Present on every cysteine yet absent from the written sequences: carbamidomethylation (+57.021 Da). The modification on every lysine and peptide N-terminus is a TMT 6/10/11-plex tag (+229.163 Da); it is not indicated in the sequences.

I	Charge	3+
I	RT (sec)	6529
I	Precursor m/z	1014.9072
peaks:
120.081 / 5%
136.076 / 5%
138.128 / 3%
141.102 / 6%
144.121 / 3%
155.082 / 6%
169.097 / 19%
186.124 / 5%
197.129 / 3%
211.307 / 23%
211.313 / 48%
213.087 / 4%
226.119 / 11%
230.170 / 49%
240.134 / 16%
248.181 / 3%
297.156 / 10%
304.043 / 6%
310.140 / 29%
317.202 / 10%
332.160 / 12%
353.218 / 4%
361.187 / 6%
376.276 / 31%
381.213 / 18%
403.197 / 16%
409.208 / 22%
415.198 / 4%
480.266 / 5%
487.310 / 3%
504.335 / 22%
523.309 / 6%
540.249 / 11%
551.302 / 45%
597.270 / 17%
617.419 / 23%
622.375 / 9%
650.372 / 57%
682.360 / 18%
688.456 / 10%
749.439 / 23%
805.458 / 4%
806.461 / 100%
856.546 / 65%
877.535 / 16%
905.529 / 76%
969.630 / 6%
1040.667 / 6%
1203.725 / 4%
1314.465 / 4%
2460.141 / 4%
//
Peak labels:
| m/z | ion |
|---|---|
| 376.276 | y1 |
| 504.335 | y2 |
| 617.419 | y3 |
| 688.456 | y4 |
| 856.546 | y6 |
| 969.630 | y7 |
| 1040.667 | y8 |
| 1203.725 | y9 |
| 317.202 | b1 |
| 480.266 | b2 |
| 551.302 | b3 |
| 650.372 | b4 |
| 749.439 | b5 |
| 806.461 | b6 |
| 905.529 | b7 |
| 487.310 | y2-NH3 |
| 523.309 | a3 |
| 622.375 | a4 |
| 877.535 | a7 |
| 141.102 | int(PA-CO) |
| 155.082 | int(GP) |
| 169.097 | int(PA) |
| 197.129 | int(VP) |
| 213.087 | int(PD) |
| 226.119 | int(GPA) |
| 240.134 | int(PAA) |
| 310.140 | int(PPD) |
| 332.160 | int(PAY) |
| 353.218 | int(VGVP) |
| 403.197 | int(PAYA) |
| 409.208 | int(VPPD) |
| 540.249 | int(PPDVM) |
| 597.270 | int(PPDVMG) |
| 136.076 | Y immonium |
| 230.170 | intact tag |
Likeliest peptide: SYAVVGVPPDVMGIGPAYAIPAALQK
Chance of being right: 0.99
Modifications: only the fixed ones; Calculated mass: 3041.7029 Da; Matched intensity: 82%; Bonds covered: 15 of 25; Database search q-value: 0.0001; Measured neutral mass: 3041.700 Da; Stretches of unproven order: P8-A17, P21-A22

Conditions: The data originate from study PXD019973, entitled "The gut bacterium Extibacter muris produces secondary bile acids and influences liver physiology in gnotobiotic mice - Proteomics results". The biological source of the sample is Mus musculus. Recorded for this sample: material: liver. Proteolytic enzyme: trypsin. Spectra from Q Exactive HF.